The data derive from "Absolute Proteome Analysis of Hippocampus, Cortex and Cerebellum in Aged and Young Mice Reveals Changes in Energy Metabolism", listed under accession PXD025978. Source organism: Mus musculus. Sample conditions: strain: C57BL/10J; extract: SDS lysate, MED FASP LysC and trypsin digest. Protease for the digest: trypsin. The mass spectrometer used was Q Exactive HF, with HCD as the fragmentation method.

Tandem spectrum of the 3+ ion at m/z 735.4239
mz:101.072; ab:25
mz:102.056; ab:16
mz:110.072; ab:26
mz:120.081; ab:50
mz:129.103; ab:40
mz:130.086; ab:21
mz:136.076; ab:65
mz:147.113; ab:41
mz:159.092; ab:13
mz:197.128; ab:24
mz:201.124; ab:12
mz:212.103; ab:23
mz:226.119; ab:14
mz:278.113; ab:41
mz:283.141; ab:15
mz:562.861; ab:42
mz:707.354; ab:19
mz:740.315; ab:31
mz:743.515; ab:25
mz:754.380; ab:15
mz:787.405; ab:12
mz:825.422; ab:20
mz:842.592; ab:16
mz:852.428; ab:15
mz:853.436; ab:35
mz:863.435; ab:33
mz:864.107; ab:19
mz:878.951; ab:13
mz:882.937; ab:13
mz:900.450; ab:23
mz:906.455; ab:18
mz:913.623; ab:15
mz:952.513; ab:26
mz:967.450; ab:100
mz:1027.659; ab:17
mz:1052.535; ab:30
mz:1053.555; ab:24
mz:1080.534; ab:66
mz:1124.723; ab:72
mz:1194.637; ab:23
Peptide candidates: {"(+42.01)-AERPEDLNLPNAVITRIIK": "90%"}
Modifications: acetylation on the N-terminus; Formula: C97H166N28O30; Theoretical neutral mass: 2203.2325 Da; Share of listed intensity explained: 48%; Bonds covered: 8 of 18; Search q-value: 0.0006; Observed mass: 2203.250 Da
Fragment matches:
mz:101.072; ab:25; id:?
mz:102.056; ab:16; id:immonium E
mz:110.072; ab:26; id:?
mz:120.081; ab:50; id:?
mz:129.103; ab:40; id:y1-H2O
mz:130.086; ab:21; id:y1-NH3
mz:136.076; ab:65; id:?
mz:147.113; ab:41; id:y1
mz:159.092; ab:13; id:?
mz:197.128; ab:24; id:?
mz:201.124; ab:12; id:?
mz:212.103; ab:23; id:?
mz:226.119; ab:14; id:?
mz:278.113; ab:41; id:?
mz:283.141; ab:15; id:int(PNA)
mz:562.861; ab:42; id:y10++
mz:707.354; ab:19; id:?
mz:740.315; ab:31; id:b6
mz:743.515; ab:25; id:y6
mz:754.380; ab:15; id:?
mz:787.405; ab:12; id:?
mz:825.422; ab:20; id:?
mz:842.592; ab:16; id:y7
mz:852.428; ab:15; id:?
mz:853.436; ab:35; id:?
mz:863.435; ab:33; id:?
mz:864.107; ab:19; id:?
mz:878.951; ab:13; id:?
mz:882.937; ab:13; id:?
mz:900.450; ab:23; id:?
mz:906.455; ab:18; id:?
mz:913.623; ab:15; id:y8
mz:952.513; ab:26; id:?
mz:967.450; ab:100; id:b8
mz:1027.659; ab:17; id:y9
mz:1052.535; ab:30; id:a9
mz:1053.555; ab:24; id:?
mz:1080.534; ab:66; id:b9
mz:1124.723; ab:72; id:y10
mz:1194.637; ab:23; id:?